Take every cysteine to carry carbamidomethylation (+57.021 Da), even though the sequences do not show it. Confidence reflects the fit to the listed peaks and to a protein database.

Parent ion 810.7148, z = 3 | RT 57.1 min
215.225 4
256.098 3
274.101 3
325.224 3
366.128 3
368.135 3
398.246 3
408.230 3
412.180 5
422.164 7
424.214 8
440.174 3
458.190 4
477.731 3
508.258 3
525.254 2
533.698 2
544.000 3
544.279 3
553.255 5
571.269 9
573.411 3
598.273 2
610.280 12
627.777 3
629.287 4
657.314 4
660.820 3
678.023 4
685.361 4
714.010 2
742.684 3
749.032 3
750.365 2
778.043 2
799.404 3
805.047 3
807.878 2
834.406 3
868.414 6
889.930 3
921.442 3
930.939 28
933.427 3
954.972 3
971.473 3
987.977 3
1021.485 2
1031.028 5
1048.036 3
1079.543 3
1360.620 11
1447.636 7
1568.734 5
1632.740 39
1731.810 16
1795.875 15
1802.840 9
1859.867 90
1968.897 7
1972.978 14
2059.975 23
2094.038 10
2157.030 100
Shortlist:
1) EGSPSLGAVGQEM[+15.9949]LSHM[+15.9949]AQELAR | 90%
Modifications: oxidation on M13 and oxidation on M17; Error: -3.7 ppm; Share of listed intensity explained: 63%; Bonds covered: 9 of 22; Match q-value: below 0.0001; Protein: Transducin-like enhancer protein 6 (TLE6, A0AAA9ST08); Taxon: Bos taurus; Observed mass: 2429.123 Da
Peak assignments:
| m/z | ion |
|---|---|
| 2157.030 | y20 |
| 1859.867 | y17 |
| 1632.740 | y14 |
| 2059.975 | y19 |
| 1731.810 | y15 |
| 1795.875 | y17-CH4SO |
| 610.280 | b7-H2O |
| 571.269 | b6 |
| 1802.840 | y16 |
| 553.255 | b6-H2O |
| 1568.734 | y14-CH4SO |
| 458.190 | b5 |
| 834.406 | y7 |
| 440.174 | b5-H2O |
| 921.442 | y17-H2O++ |
| 477.731 | y8-NH3++ |
| 971.473 | y8 |
| 805.047 | p-NH3+++ |
| 274.101 | b3 |
| 1021.485 | y19-H2O++ |
| 807.878 | y14-H2O++ |

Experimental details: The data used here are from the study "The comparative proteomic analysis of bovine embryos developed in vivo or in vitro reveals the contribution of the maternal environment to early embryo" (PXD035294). Origin (species): Bos taurus. The study compares the proteome of bovine embryos developed in vivo (recovered from superovulated, inseminated donors) with embryos produced in vitro, to assess the maternal contribution to early development. Pools of 4 grade-1 embryos at five stages (4-6 cell, 8-12 cell, morula, compact morula, blastocyst) were analysed by label-free quantitative nanoLC-MS/MS, with 3-4 pools per origin and stage. Sample details: material: pool of 4 embryos; time: 4-6 cell stage. The peptides result from digestion with trypsin. Instrument | timsTOF.